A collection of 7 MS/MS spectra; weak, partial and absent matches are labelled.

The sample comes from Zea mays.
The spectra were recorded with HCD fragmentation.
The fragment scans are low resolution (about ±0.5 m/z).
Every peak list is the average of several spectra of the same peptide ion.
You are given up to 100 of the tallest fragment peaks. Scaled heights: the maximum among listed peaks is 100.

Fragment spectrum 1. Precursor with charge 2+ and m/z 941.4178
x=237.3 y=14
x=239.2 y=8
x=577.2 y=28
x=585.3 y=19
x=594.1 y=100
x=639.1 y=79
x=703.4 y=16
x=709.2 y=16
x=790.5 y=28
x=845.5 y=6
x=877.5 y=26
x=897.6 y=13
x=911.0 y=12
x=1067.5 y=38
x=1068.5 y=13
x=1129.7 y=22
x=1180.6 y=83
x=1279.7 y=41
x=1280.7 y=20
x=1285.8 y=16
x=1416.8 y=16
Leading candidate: SYNTHVIDTEDNC[+57.0215]SVK
Confidence: 0.90
Competing matches: none close
Calculated monoisotopic mass: 1880.8211 Da
Bonds covered: 4 of 15
Fragment assignments:
| m/z | ion |
|---|---|
| 1067.5 | y9 |
| 1180.6 | y10 |
| 1279.7 | y11 |
| 1416.8 | y12 |
| 709.2 | y12++ |
| 585.3 | b5-H2O |
| 1068.5 | y9 isotope |
| 1280.7 | y11 isotope |

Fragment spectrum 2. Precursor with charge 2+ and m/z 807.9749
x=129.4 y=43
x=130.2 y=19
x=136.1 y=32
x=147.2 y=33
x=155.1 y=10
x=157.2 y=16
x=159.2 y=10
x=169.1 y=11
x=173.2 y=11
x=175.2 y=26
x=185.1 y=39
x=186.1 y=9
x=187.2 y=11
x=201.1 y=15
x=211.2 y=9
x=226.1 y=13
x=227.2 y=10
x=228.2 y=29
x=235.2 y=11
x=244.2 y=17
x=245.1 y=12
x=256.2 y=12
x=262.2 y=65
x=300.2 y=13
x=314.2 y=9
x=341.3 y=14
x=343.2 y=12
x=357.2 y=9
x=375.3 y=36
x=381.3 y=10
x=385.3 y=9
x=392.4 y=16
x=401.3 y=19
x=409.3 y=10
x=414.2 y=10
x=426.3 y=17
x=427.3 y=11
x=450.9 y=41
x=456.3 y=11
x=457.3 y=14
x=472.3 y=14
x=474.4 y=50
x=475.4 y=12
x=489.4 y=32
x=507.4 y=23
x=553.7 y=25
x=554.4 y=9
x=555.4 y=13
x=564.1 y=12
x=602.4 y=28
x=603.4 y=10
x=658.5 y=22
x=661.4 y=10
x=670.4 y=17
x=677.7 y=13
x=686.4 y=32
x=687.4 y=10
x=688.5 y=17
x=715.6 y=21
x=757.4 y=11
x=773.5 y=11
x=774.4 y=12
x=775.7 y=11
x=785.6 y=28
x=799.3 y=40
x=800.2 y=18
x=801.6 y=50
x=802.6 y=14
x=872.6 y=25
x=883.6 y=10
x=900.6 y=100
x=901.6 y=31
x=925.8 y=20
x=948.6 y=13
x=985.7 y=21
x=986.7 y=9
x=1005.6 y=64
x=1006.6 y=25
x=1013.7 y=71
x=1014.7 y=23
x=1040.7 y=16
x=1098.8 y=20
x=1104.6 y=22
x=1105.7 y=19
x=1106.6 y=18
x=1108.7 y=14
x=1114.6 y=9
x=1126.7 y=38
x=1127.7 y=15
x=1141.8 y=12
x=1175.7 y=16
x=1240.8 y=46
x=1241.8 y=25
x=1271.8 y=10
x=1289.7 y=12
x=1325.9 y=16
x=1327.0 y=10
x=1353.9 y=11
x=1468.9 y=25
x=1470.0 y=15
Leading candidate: RTTDITLVILNLDK
Confidence: 0.99
Competing matches: none close
Calculated monoisotopic mass: 1613.9352 Da
Bonds covered: 9 of 13
Fragment assignments:
| m/z | ion |
|---|---|
| 147.2 | y1 |
| 262.2 | y2 |
| 375.3 | y3 |
| 489.4 | y4 |
| 602.4 | y5 |
| 715.6 | y6 |
| 1141.8 | y10 |
| 474.4 | b4 |
| 688.5 | b6 |
| 801.6 | b7 |
| 900.6 | b8 |
| 450.9 | b8++ |
| 1013.7 | b9 |
| 1126.7 | b10 |
| 1240.8 | b11 |
| 1353.9 | b12 |
| 1468.9 | b13 |
| 472.3 | y4-NH3 |
| 341.3 | b3-H2O |
| 456.3 | b4-H2O |
| 457.3 | b4-NH3 |
| 670.4 | b6-H2O |
| 883.6 | b8-NH3 |
| 872.6 | a8 |
| 985.7 | a9 |
| 1325.9 | a12 |
| 799.3 | parent-H2O++ |
| 475.4 | b4 isotope |
| 603.4 | y5 isotope |
| 802.6 | b7 isotope |
| 901.6 | b8 isotope |
| 1014.7 | b9 isotope |
| 1127.7 | b10 isotope |
| 1241.8 | b11 isotope |
| 1470.0 | b13 isotope |

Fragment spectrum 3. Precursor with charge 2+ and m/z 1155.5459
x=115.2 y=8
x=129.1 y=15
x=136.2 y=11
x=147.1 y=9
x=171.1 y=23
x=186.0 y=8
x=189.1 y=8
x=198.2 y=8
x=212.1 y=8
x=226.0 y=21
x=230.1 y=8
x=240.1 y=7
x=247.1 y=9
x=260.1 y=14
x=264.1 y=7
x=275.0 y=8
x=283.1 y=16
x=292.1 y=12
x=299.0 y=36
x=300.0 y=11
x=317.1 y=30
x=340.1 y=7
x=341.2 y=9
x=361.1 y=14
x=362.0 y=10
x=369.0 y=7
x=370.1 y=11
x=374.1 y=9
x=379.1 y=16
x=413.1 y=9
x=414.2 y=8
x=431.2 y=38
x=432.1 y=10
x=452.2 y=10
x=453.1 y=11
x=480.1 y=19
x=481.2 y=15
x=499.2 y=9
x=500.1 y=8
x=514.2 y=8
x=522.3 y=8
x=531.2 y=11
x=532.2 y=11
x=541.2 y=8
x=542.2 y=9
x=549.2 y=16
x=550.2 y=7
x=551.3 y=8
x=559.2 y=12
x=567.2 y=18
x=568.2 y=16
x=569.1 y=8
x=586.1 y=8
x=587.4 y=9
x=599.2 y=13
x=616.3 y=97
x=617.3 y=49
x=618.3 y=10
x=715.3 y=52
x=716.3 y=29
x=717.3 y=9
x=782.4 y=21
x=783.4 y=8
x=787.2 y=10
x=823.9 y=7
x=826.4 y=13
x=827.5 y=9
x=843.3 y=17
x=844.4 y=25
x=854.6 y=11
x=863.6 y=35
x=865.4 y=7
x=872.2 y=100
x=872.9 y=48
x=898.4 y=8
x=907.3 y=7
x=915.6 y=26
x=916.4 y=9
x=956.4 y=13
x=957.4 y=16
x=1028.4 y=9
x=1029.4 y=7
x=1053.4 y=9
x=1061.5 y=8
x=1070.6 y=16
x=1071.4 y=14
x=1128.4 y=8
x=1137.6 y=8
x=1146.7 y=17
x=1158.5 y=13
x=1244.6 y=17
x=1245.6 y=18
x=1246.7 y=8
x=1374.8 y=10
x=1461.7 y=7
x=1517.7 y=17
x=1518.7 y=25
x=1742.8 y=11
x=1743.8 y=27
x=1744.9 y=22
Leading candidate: STQYSPQGSESSNLQ[+0.9840]VGQGNLK
Confidence: 0.55
Competing matches: STQYSPQGSESSN[+0.9840]LQVGQGNLK [0.40]
The fragments leave the site open.
Fragment assignments for the leading candidate:
| m/z | ion |
|---|---|
| 147.1 | y1 |
| 260.1 | y2 |
| 374.1 | y3 |
| 431.2 | y4 |
| 559.2 | y5 |
| 616.3 | y6 |
| 715.3 | y7 |
| 844.4 | y8 |
| 957.4 | y9 |
| 1158.5 | y11 |
| 1245.6 | y12 |
| 1374.8 | y13 |
| 1461.7 | y14 |
| 1518.7 | y15 |
| 823.9 | y16++ |
| 1743.8 | y17 |
| 872.2 | y17++ |
| 1061.5 | y20++ |
| 189.1 | b2 |
| 317.1 | b3 |
| 480.1 | b4 |
| 567.2 | b5 |
| 129.1 | y1-H2O |
| 413.1 | y4-H2O |
| 541.2 | y5-H2O |
| 542.2 | y5-NH3 |
| 599.2 | y6-NH3 |
| 826.4 | y8-H2O |
| 863.6 | y17-H2O++ |
| 171.1 | b2-H2O |
| 299.0 | b3-H2O |
| 549.2 | b5-H2O |
| 452.2 | a4 |
| 1146.7 | parent-H2O++ |
| 136.2 | imm Y |
| 432.1 | y4 isotope |
| 617.3 | y6 isotope |
| 716.3 | y7 isotope |
| 827.5 | y8-H2O isotope |
| 1246.7 | y12 isotope |
| 1744.9 | y17 isotope |

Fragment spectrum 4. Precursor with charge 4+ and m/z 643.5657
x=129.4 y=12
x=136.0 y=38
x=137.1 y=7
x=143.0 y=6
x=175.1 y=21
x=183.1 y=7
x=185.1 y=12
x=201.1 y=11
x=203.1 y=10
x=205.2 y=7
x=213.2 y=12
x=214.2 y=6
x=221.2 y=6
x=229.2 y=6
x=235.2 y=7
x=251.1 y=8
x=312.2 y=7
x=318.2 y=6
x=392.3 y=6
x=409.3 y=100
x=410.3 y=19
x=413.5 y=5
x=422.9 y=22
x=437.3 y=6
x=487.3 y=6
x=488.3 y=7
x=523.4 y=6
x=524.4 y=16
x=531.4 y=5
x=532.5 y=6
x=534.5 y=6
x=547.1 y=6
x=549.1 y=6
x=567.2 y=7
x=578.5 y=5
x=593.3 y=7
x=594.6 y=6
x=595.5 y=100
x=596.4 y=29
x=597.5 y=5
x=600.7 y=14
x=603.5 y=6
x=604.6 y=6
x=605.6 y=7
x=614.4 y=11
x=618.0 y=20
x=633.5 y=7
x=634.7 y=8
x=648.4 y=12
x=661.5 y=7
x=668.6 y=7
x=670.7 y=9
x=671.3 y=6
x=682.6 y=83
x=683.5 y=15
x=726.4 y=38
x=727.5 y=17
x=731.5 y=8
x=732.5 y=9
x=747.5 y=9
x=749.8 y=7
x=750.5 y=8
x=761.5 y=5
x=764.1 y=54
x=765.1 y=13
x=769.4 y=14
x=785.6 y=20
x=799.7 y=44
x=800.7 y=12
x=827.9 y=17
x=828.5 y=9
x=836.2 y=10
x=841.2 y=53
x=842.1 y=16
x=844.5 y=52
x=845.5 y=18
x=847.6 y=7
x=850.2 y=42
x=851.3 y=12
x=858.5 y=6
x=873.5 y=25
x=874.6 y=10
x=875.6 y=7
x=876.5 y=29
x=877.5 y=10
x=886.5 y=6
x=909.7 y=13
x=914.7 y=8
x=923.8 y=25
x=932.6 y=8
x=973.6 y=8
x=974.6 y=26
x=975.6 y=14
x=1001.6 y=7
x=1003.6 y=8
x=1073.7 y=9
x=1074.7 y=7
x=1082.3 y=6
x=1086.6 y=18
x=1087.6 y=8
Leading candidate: RLLPDPERDAAEYATFMADPHR
Confidence: 0.99
Competing matches: none close
Calculated monoisotopic mass: 2570.2336 Da
Bonds covered: 10 of 21
Fragment assignments:
| m/z | ion |
|---|---|
| 175.1 | y1 |
| 312.2 | y2 |
| 409.3 | y3 |
| 205.2 | y3++ |
| 524.4 | y4 |
| 726.4 | y6 |
| 873.5 | y7 |
| 437.3 | y7++ |
| 974.6 | y8 |
| 523.4 | y9++ |
| 618.0 | b11++ |
| 682.6 | b12++ |
| 764.1 | b13++ |
| 799.7 | b14++ |
| 850.2 | b15++ |
| 923.8 | b16++ |
| 392.3 | y3-NH3 |
| 841.2 | b15-H2O++ |
| 595.5 | b5 or y5 |
| 136.0 | imm Y |
| 410.3 | y3 isotope |
| 727.5 | y6 isotope |
| 874.6 | y7 isotope |
| 975.6 | y8 isotope |

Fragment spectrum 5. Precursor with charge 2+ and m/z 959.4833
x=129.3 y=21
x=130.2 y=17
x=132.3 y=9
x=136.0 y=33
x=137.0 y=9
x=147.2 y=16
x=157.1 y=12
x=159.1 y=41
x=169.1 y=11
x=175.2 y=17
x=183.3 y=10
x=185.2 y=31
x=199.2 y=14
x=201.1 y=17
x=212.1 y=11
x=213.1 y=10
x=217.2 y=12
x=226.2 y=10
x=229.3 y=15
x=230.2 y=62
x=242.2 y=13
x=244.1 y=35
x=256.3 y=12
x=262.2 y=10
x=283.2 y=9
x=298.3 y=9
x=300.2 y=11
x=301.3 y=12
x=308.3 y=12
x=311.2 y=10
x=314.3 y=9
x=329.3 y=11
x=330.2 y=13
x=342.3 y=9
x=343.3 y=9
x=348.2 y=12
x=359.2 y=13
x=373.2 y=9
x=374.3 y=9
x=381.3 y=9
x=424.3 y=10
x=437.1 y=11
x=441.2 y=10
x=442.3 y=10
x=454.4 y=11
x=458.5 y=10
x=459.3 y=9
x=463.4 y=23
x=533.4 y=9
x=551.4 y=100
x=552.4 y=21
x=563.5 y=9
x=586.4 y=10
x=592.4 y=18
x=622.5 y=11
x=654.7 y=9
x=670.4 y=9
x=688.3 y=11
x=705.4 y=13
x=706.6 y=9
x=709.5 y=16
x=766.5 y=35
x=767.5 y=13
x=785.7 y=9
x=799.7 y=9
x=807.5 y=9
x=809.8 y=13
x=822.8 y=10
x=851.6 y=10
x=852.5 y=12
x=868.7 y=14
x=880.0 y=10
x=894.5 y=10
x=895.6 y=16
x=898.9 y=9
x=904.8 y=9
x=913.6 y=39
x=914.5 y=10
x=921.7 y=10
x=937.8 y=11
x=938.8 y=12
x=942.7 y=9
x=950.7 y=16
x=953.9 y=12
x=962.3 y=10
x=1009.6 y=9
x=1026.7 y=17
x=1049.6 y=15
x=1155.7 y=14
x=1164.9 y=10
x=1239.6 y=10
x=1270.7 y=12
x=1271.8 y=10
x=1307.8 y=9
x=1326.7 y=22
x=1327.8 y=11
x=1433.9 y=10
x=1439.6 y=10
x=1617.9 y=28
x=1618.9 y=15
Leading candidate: SAAAPSYDELFGSAPPLPK
Confidence: 0.99
Competing matches: none close
Calculated monoisotopic mass: 1916.9520 Da
Bonds covered: 15 of 18
Fragment assignments:
| m/z | ion |
|---|---|
| 147.2 | y1 |
| 244.1 | y2 |
| 454.4 | y4 |
| 551.4 | y5 |
| 622.5 | y6 |
| 709.5 | y7 |
| 766.5 | y8 |
| 913.6 | y9 |
| 1026.7 | y10 |
| 1155.7 | y11 |
| 1270.7 | y12 |
| 1433.9 | y13 |
| 1617.9 | y15 |
| 159.1 | b2 |
| 230.2 | b3 |
| 301.3 | b4 |
| 226.2 | y2-H2O |
| 533.4 | y5-H2O |
| 1009.6 | y10-NH3 |
| 212.1 | b3-H2O |
| 283.2 | b4-H2O |
| 950.7 | parent-H2O++ |
| 136.0 | imm Y |
| 552.4 | y5 isotope |
| 767.5 | y8 isotope |
| 914.5 | y9 isotope |
| 1271.8 | y12 isotope |
| 1618.9 | y15 isotope |

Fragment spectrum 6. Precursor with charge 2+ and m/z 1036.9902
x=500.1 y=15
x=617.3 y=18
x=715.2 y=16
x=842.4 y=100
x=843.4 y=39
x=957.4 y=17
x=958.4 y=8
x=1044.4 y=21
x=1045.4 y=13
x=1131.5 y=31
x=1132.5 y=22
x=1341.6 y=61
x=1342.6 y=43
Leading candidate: SSLNTNDPLSSDPQDQVQK
Confidence: 0.90
Competing matches: none close
Calculated monoisotopic mass: 2071.9658 Da
Bonds covered: 5 of 18
Fragment assignments:
| m/z | ion |
|---|---|
| 842.4 | y7 |
| 957.4 | y8 |
| 1044.4 | y9 |
| 1131.5 | y10 |
| 1341.6 | y12 |
| 715.2 | b7-NH3 |
| 617.3 | b6 or y5 |
| 843.4 | y7 isotope |
| 958.4 | y8 isotope |
| 1045.4 | y9 isotope |
| 1132.5 | y10 isotope |
| 1342.6 | y12 isotope |

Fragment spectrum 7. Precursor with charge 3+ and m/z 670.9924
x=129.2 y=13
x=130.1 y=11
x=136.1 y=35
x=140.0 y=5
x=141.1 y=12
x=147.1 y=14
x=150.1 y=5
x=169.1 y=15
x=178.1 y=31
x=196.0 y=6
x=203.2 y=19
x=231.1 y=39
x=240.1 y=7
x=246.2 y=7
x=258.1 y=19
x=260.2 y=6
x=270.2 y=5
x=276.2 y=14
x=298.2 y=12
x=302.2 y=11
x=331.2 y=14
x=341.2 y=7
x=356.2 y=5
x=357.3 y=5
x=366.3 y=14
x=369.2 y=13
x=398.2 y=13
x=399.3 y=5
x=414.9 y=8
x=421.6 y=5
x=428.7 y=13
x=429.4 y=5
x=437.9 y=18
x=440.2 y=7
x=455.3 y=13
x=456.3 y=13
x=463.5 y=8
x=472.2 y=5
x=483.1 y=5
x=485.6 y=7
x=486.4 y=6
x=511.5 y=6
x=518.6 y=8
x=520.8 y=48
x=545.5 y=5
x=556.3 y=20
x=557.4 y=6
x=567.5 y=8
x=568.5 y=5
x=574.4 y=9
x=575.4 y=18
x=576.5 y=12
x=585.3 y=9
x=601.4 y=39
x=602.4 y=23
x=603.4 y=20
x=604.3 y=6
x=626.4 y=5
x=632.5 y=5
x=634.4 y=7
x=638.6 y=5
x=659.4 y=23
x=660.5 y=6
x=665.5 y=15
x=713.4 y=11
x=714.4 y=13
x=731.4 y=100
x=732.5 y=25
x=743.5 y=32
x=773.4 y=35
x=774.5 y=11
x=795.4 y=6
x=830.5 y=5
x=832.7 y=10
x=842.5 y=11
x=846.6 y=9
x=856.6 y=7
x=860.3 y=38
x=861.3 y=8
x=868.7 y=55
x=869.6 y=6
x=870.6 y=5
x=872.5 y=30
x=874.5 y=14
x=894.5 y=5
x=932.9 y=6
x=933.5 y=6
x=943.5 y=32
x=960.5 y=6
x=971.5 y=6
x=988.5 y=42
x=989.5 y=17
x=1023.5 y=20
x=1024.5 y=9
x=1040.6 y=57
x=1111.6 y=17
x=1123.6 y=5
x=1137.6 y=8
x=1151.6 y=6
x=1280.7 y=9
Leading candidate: RIQGFGNTNYEPSRDEK
Confidence: 0.99
Competing matches: none close
Calculated monoisotopic mass: 2009.9555 Da
Bonds covered: 12 of 16
Fragment assignments:
| m/z | ion |
|---|---|
| 147.1 | y1 |
| 276.2 | y2 |
| 634.4 | y5 |
| 731.4 | y6 |
| 366.3 | y6++ |
| 860.3 | y7 |
| 1023.5 | y8 |
| 1137.6 | y9 |
| 270.2 | b2 |
| 398.2 | b3 |
| 455.3 | b4 |
| 659.4 | b6 |
| 773.4 | b7 |
| 874.5 | b8 |
| 437.9 | b8++ |
| 988.5 | b9 |
| 1151.6 | b10 |
| 1280.7 | b11 |
| 868.7 | b15++ |
| 713.4 | y6-H2O |
| 714.4 | y6-NH3 |
| 842.5 | y7-H2O |
| 585.3 | b5-NH3 |
| 856.6 | b8-H2O |
| 971.5 | b9-NH3 |
| 567.5 | b10-H2O++ |
| 129.2 | a1 or y1-H2O |
| 136.1 | imm Y |
| 399.3 | b3 isotope |
| 660.5 | b6 isotope |
| 732.5 | y6 isotope |
| 774.5 | b7 isotope |
| 861.3 | y7 isotope |
| 989.5 | b9 isotope |
| 1024.5 | y8 isotope |